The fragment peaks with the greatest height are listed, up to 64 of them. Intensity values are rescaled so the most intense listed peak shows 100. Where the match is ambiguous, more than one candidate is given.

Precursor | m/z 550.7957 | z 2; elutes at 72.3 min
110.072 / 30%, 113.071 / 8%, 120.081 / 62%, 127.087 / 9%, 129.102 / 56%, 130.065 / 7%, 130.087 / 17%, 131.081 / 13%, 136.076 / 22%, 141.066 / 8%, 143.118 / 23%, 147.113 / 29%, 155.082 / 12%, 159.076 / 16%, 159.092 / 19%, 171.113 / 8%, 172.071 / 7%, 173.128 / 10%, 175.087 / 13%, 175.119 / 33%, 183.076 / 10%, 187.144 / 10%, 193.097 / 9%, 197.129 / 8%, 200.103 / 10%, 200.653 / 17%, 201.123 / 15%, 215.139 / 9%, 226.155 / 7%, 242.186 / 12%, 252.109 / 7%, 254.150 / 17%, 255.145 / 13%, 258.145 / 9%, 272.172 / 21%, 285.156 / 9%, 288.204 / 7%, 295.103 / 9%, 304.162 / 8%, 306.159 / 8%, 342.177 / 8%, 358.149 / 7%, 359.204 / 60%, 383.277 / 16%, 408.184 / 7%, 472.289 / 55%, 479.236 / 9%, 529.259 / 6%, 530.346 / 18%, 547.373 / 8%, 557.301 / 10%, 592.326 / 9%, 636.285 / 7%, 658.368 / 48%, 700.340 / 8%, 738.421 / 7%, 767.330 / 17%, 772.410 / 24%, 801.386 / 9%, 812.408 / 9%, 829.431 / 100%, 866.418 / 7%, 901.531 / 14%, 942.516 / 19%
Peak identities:
359.204 y3
472.289 y4
658.368 y5
175.119 y1
772.410 y6
143.118 internal-LG-CO
272.172 y2
159.092 W immonium
942.516 y8
254.150 b3-H2O
159.076 b2
201.123 internal-IS
255.145 y2-NH3
131.081 a2
187.144 internal-TL-CO
173.128 internal-IS-CO
285.156 internal-LGN
215.139 internal-TL
171.113 internal-LG
197.129 internal-TL-H2O
141.066 b2-H2O
342.177 y3-NH3
358.149 internal-GNW
172.071 internal-GN
Matches:
* GTLGNWISPR (prob. 99%)
Monoisotopic mass: 1099.5774 Da
Matched intensity: 42%
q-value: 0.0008
Taxon: Tenebrio molitor

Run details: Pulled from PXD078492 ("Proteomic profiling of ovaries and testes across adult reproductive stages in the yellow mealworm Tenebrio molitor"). The sample is from Tenebrio molitor. Experimental condition: material: ovary; time: 1 days post-eclosion. enzyme=trypsin. The mass spectrometer used was Q Exactive HF, with HCD as the fragmentation method.